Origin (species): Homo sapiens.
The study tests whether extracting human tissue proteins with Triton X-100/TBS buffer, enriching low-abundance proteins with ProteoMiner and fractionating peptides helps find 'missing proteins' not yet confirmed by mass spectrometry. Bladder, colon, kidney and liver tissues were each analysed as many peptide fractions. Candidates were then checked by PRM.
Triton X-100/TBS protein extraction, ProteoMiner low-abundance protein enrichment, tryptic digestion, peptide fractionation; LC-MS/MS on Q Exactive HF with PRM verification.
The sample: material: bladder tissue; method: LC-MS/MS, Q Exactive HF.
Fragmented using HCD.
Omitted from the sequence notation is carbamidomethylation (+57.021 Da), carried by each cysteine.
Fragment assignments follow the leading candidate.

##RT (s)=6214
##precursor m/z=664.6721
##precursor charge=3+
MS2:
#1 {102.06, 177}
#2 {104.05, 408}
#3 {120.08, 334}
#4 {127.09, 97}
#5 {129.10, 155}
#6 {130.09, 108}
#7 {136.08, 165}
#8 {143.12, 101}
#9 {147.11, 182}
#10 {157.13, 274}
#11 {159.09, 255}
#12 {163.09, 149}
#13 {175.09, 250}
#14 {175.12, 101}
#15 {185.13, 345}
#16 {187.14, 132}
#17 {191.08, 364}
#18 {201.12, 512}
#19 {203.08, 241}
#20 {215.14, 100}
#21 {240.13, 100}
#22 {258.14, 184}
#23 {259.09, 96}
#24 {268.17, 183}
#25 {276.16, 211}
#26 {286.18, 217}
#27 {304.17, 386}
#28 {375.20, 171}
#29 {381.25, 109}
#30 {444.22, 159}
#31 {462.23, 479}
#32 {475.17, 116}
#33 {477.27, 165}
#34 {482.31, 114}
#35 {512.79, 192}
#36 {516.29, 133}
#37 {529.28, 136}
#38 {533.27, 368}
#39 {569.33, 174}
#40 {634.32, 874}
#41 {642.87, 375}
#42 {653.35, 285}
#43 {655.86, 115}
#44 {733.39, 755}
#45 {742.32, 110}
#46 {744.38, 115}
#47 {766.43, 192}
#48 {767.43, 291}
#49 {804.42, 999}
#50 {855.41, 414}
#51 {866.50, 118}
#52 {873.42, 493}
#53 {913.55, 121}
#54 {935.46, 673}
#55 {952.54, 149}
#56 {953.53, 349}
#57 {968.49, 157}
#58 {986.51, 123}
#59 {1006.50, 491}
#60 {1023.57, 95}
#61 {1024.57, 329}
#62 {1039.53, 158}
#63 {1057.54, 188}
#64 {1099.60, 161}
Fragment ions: 102.06 (E immonium), 104.05 (M immonium), 129.10 (y1-H2O), 130.09 (y1-NH3), 147.11 (y1), 157.13 (a2), 159.09 (W immonium), 175.09 (internal AM-CO), 185.13 (b2), 187.14 (internal TL-CO), 201.12 (internal LS), 203.08 (internal AM), 215.14 (internal TL), 258.14 (y2-H2O), 259.09 (internal EE), 268.17 (b3-H2O), 276.16 (y2), 286.18 (b3), 381.25 (b4-H2O), 444.22 (y3-H2O), 462.23 (y3), 475.17 (internal SEEE), 533.27 (y4), 634.32 (y5), 733.39 (y6), 744.38 (b7), 804.42 (y7), 855.41 (b8-H2O), 873.42 (b8), 935.46 (y8), 968.49 (b9-H2O), 986.51 (b9), 1006.50 (y9), 1039.53 (b10-H2O), 1057.54 (b10)
Hits:
1) LATLSEEEIAMAVTAWEK (prob. 0.99)
Calculated mass: 1990.9921 Da | Observed mass: 1990.994 Da | Order not fixed by the main ion series: L1-A2, L4-E7